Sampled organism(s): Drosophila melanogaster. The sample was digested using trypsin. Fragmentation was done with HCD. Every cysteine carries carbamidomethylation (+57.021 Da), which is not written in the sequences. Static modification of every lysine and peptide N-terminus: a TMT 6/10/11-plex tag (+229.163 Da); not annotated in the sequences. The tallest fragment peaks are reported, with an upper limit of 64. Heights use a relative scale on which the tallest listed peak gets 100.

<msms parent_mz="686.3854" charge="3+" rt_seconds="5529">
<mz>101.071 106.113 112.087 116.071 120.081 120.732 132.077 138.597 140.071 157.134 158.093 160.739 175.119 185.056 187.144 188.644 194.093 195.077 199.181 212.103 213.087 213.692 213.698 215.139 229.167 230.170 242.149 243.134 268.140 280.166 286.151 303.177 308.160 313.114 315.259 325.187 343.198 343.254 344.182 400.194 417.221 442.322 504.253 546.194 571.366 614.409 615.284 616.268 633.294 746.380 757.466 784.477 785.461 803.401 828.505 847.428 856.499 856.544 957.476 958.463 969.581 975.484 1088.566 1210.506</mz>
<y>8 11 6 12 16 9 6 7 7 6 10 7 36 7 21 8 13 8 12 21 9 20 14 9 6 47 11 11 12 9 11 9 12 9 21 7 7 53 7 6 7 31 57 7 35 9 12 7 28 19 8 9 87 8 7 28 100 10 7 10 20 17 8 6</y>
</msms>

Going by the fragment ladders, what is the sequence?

The precursor ion at m/z 686.3854 carries charge 3+, so its neutral mass is 2056.134 Da.

y series, read from the C-terminus, beginning at water plus a proton (19.018):
y1 175.119: +156.101 = R
y2 303.177: +128.058 = Q
y3 417.221: +114.044 = N
y4 504.253: +87.032 = S
y5 633.294: +129.041 = E
y6 746.380: +113.086 = L/I
y7 847.428: +101.048 = T
y8 975.484: +128.056 = Q
y9 1088.566: +113.082 = L/I
From the last y ion to the whole peptide (MH+): 968.58 = a gap of unknown composition

b series (read from the N-terminus; start 1.007, a proton):
b1 343.254: +342.247 = L/I with the terminal +229.16
b2 442.322: +99.068 = V
b3 571.366: +129.044 = E
b5 785.461: +214.095 = possibly D + V
b6 856.499: +71.038 = A
b7 969.581: +113.082 = L/I

Sequence with mass gaps: LVE{214.095}ALLQTLESNQR. I and L are not distinguished.

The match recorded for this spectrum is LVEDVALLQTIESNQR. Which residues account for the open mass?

- DV: calculated 214.095, observed 214.095
Total: 2056.137 Da calculated, 2056.134 Da from the precursor.

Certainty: confident
Ions assigned: 101.071: imm. Q, 112.087: imm. R-NH3, 158.093: y1-NH3, 175.119: y1, 187.144: int. TI-CO, 215.139: int. TI, 230.170: cleaved tag, 242.149: int. LQ, 243.134: int. IE, 286.151: y2-NH3, 303.177: y2, 315.259: a1, 325.187: int. LQT-H2O, 343.198: int. LQT, 343.254: b1, 344.182: int. TIE, 400.194: y3-NH3, 417.221: y3, 442.322: b2, 504.253: y4, 571.366: b3, 615.284: y5-H2O, 616.268: y5-NH3, 633.294: y5, 746.380: y6, 757.466: a5, 785.461: b5, 828.505: a6, 847.428: y7, 856.499: b6, 957.476: y8-H2O, 958.463: y8-NH3, 969.581: b7, 975.484: y8, 1088.566: y9